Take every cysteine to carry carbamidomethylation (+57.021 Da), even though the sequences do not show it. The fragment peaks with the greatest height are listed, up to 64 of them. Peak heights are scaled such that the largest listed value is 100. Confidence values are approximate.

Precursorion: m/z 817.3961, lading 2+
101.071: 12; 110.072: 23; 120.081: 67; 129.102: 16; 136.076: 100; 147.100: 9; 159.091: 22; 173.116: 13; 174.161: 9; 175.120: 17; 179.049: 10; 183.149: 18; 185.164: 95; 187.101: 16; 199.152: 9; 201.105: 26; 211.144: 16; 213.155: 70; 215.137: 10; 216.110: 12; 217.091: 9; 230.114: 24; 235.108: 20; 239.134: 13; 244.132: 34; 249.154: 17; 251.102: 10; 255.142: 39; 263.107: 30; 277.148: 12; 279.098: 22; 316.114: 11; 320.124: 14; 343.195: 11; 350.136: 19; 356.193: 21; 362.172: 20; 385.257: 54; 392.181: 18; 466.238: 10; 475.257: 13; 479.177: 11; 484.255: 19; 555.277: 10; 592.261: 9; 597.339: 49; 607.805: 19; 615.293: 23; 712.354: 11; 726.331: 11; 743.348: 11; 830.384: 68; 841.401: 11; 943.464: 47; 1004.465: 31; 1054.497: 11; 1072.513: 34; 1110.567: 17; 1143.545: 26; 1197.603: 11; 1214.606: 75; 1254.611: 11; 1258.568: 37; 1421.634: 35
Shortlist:
1. VLYDAELSQMQTHV - confident
PTMs: none; Formula: C71H112N18O24S; Precursor error: -2.5 ppm; Neutral mass: 1632.778 Da; Termini: one end was not made by the enzyme
Marked peaks: immonium Q = 101.071, immonium H = 110.072, immonium Y = 136.076, a2 = 185.164, y2 = 255.142, internal DAE = 316.114, internal YDA = 350.136, y3 = 356.193, internal LYD = 392.181, y4-H2O = 466.238, internal YDAE = 479.177, y4 = 484.255, y5 = 615.293, y6-NH3 = 726.331, y6 = 743.348, y7 = 830.384, y8 = 943.464, y9-H2O = 1054.497, y9 = 1072.513, y10 = 1143.545, y11 = 1258.568, y12 = 1421.634

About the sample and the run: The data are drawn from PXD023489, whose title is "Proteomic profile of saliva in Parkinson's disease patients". The sample analysed here came from Homo sapiens. The study asks whether the salivary proteome differs between Parkinson's disease patients and age- and sex-matched healthy controls, as a potential source of biomarkers. Saliva from 24 patients and 15 controls was analysed by label-free LC-MS/MS, and upstream regulators were predicted. Recorded for this sample: material: saliva. The digesting enzyme was trypsin. Instrument of acquisition: Q Exactive.